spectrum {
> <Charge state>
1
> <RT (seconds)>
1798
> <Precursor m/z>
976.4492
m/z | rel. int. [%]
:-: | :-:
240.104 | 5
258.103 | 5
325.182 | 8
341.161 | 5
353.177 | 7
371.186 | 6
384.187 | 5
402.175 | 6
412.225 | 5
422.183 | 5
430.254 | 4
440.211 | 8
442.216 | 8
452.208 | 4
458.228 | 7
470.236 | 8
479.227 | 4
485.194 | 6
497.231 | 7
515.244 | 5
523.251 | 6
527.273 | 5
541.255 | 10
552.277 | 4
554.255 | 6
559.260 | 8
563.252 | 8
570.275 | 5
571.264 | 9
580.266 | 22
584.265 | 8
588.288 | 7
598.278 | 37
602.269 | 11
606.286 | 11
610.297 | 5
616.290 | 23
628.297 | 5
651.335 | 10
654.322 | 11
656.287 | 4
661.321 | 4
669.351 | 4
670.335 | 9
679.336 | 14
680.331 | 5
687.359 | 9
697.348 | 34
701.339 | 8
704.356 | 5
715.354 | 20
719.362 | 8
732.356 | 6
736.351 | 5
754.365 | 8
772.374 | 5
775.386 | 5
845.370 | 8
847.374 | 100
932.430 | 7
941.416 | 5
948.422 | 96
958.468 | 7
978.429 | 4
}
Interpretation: EQISGTVGW (confidence 90%)
PTMs: none; Chemical formula: C43H65N11O15; Bond coverage: 7 of 8; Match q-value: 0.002; Protein: Multiple epidermal growth factor-like domains protein 8 (MEGF8, Q7Z7M0); Protein positions: 652-660; Species: Homo sapiens; Residues whose order the peaks leave open: E1-Q2
Fragment annotation: 598.278 = b6-H2O, 697.348 = b7-H2O, 616.290 = b6, 715.354 = b7, 606.286 = y6, 687.359 = a7, 719.362 = y7, 440.211 = b4-H2O, 754.365 = b8-H2O, 701.339 = y7-H2O, 497.231 = b5-H2O, 588.288 = y6-H2O, 958.468 = precursor-H2O, 458.228 = b4, 371.186 = b3, 772.374 = b8, 515.244 = b5, 258.103 = b2

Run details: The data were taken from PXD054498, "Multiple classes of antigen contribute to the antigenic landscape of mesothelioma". Material from Homo sapiens was analysed. Experimental condition: material: pleural effusion cells; clinical group: epithelioid malignant pleural mesothelioma; extract: HLA class I peptides (W6/32 immunoprecipitation). Data were acquired on peptides that had not been treated with a protease. Measured on Bruker Daltonics timsTOF series.